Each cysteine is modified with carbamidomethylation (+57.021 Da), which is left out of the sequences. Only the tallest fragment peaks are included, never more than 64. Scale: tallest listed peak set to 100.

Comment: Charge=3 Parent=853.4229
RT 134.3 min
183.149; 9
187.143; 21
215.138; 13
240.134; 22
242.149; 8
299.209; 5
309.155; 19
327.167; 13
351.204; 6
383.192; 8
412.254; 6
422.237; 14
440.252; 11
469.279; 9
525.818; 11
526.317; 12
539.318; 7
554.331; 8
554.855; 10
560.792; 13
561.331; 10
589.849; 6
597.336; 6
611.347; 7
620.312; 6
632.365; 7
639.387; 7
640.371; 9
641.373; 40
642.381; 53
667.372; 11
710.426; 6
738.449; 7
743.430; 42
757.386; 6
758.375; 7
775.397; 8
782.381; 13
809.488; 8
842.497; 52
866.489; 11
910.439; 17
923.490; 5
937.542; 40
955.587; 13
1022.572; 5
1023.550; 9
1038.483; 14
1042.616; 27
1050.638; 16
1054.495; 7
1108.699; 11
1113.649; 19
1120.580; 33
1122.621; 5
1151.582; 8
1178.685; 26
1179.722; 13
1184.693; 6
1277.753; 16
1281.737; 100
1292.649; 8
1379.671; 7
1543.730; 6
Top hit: TILEGNFIQYSGDPLQDFTLMR - high, 90%
Mods: none | Mass error: -2.1 ppm | Intensity explained: 17% | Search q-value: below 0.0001 | Protein match: CCAAT/enhancer-binding protein zeta (Cebpz, G3HX93) | Position in protein: 733-754 | Organism: Cricetulus griseus | Neutral mass: 2557.247 Da | Order not shown by the fragments: T1-I2, L3-F7, I8-Y10, G12-D13, F18-R22
Matched peaks: y5 at 667.372; y6 at 782.381; y7 at 910.439; y8 at 1023.550; y9 at 1120.580; y9(2+) at 560.792; y11 at 1292.649; y12 at 1379.671; b2 at 215.138; b7 at 775.397; b7-H2O at 757.386; b7-NH3 at 758.375; a2 at 187.143
Likely also present: VGGINLLAAGAIAGVPAASLVTPADVIK (3+, m/z 853.50): b6 at 554.331; y6 at 642.381; b8 at 738.449; y7 at 743.430; b9 at 809.488; y8 at 842.497; b11 at 937.542; y9 at 955.587; y10 at 1042.616; y11 at 1113.649; b14 at 1178.685; y12 at 1184.693; b15 at 1277.753; y13 at 1281.737

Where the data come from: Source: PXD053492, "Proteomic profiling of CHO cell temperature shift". Origin (species): Cricetulus griseus. Sample conditions: strain: CHO-K1 (monoclonal antibody producing); material: cells; medium: SFM-II; treatment: 37 °C (no shift). The peptides result from digestion with trypsin. Tandem mass spectra were obtained on Orbitrap Eclipse by means of HCD fragmentation.